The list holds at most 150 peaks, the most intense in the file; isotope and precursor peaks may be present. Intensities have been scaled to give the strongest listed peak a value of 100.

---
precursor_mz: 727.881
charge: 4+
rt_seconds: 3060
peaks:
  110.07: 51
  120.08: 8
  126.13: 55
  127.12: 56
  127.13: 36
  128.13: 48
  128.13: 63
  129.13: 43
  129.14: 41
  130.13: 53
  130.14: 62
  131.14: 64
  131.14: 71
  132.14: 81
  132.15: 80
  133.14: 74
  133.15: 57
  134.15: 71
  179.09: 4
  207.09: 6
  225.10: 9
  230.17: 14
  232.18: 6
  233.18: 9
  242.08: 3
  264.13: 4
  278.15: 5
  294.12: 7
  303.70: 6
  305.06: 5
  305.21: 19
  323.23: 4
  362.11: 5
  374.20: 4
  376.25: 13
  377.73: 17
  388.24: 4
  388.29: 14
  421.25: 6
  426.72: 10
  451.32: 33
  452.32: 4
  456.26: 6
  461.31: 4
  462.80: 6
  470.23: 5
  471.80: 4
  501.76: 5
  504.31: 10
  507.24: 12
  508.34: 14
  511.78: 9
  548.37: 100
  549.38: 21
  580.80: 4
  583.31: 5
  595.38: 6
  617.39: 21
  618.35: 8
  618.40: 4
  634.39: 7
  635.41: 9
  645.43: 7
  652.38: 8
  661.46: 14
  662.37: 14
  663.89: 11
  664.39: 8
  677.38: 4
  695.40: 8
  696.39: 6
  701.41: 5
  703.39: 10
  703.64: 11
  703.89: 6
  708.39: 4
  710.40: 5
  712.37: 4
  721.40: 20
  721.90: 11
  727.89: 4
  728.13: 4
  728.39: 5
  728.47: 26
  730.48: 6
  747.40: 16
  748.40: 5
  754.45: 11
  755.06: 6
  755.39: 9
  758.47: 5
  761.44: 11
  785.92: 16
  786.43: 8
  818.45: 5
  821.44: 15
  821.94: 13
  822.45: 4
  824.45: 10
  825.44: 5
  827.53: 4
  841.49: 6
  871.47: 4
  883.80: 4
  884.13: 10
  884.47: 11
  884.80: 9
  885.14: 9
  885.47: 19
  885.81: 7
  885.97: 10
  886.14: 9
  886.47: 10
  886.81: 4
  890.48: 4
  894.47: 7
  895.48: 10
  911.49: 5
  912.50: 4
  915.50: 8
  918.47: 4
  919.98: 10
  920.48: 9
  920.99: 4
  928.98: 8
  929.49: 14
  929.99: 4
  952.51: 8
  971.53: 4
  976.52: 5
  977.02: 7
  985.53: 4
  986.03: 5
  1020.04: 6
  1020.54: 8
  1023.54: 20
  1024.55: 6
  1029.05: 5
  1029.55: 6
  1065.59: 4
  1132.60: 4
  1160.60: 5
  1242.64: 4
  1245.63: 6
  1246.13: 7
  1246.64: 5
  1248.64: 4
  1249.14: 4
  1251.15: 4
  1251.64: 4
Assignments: y1 (451.32) | y2 (548.37) | y4 2+ (426.72) | y5 2+ (470.23) | b1 (376.25) | b2 (504.31) | b4 (747.40) | b5 (894.47) | b6 2+ (663.89) | b7 2+ (721.40) | b8 2+ (785.92) | b9 2+ (821.44) | b10 2+ (885.47) | b11 2+ (928.98) | b12 2+ (985.53) | b13 2+ (1029.05) | y3-H3PO4 (617.39) | y4-H3PO4 (754.45) | y4-H3PO4 2+ (377.73) | y5-H3PO4 (841.49) | y5-H3PO4 2+ (421.25) | b11-H2O 2+ (919.98) | b12-H2O 2+ (976.52) | b12-NH3 2+ (977.02) | b13-H2O 2+ (1020.04) | parent-H3PO4 4+ (703.39) | parent 4+ (727.89) | int SH-H2O (207.09) | int SH (225.10) | int HS(+79.97) (305.06) | int K(+304.21)DE (677.38) | int FK(+304.21)D (695.40) | int EFK(+304.21)D (824.45) | Imm-H (110.07) | Imm-F (120.08) | tag ion (305.21) | reporter (126.13) | reporter (127.12) | reporter (127.13) | reporter (128.13) | reporter (128.13) | reporter (129.13) | reporter (129.14) | reporter (130.13) | reporter (130.14) | reporter (131.14) | reporter (131.14) | reporter (132.14) | reporter (132.15) | reporter (133.14) | reporter (133.15) | reporter (134.15) | y1 isotope (452.32) | y2 isotope (549.38) | y3-H3PO4 isotope (618.40) | b6 2+ isotope (664.39) | parent-H3PO4 4+ isotope (703.64) | parent-H3PO4 4+ 2nd isotope (703.89) | b7 2+ isotope (721.90) | parent 4+ isotope (728.13) | parent 4+ 2nd isotope (728.39) | b4 isotope (748.40) | b8 2+ isotope (786.43) | b9 2+ isotope (821.94) | b9 2+ 2nd isotope (822.45) | b10 2+ isotope (885.97) | b10 2+ 2nd isotope (886.47) | b11-H2O 2+ isotope (920.48) | b11-H2O 2+ 2nd isotope (920.99) | b11 2+ isotope (929.49) | b11 2+ 2nd isotope (929.99) | b12 2+ isotope (986.03) | b13-H2O 2+ isotope (1020.54) | b13 2+ isotope (1029.55)
Assignment: (+304.21)-AQNEFK(+304.21)DEAQSLSHS(+79.97)PK(+304.21) - near certain
PTMs: a TMTpro tag on the N-terminus, a TMTpro tag on K6, phosphorylation on S15 and a TMTpro tag on K17
Formula: C105[13C]21H202N27[15N]6O42P
Share of listed intensity explained: 76%
Cleavages seen: 14 of 16
Protein's organism: Homo sapiens
Observed mass: 2907.495 Da
Order not fixed by the main ion series: N3-E4, H14-S15

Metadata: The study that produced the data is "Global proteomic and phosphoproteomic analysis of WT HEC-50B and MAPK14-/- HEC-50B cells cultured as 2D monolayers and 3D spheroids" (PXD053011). Organism: Homo sapiens. Conditions of this sample: strain: HEC-50B; material: cells; time: 12 days culture; extract: phosphopeptides (Fe-NTA enrichment); mixed conditions: wild type and MAPK14 knockout, 2D monolayer and 3D spheroid; fraction: 3. The peptides come from proteins digested with trypsin. The instrument was Orbitrap Exploris 480, and the fragmentation method was HCD.